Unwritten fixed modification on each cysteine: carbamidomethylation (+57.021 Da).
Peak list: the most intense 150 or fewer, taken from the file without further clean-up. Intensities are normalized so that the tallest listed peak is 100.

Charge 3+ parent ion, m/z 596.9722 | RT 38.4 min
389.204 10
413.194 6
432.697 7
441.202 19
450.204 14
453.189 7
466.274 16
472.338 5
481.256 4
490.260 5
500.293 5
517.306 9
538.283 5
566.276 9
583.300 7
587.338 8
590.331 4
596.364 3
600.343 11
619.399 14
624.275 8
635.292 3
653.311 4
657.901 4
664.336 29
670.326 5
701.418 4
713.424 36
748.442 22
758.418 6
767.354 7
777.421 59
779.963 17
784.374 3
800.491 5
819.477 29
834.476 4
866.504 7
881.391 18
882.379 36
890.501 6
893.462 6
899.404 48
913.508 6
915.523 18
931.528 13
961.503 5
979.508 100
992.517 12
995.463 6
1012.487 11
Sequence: QFHGLSNDILM(ox)QLEK
Confidence: 0.99
Close rivals: none found
Mods: oxidation on M11 | Molecular formula: C78H125N21O25S | Monoisotopic mass: 1787.8876 Da | Backbone bonds with an ion: 8 of 14 | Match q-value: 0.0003 | Precursor neutral mass: 1787.895 Da | Order taken from the database: Q1-H3, G4-L5, Q12-K15
Explained peaks:
  517.31 y4
  664.34 y5
  777.42 y6
  890.50 y7
  413.19 b3
  583.30 b5
  670.33 b6
  784.37 b7
  899.40 b8
  450.20 b8++
  1012.49 b9
  713.42 y6-CH4SO
  453.19 b4-NH3
  566.28 b5-NH3
  653.31 b6-NH3
  767.35 b7-NH3
  881.39 b8-H2O
  882.38 b8-NH3
  441.20 b8-H2O++
  995.46 b9-NH3

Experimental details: organism=Arabidopsis thaliana. The sample: strain: Col-0; time: 2.5 weeks growth; medium: soil, 16 hour photoperiod. Enzymatic digestion was performed using trypsin. Tandem mass spectra were obtained on Q Exactive.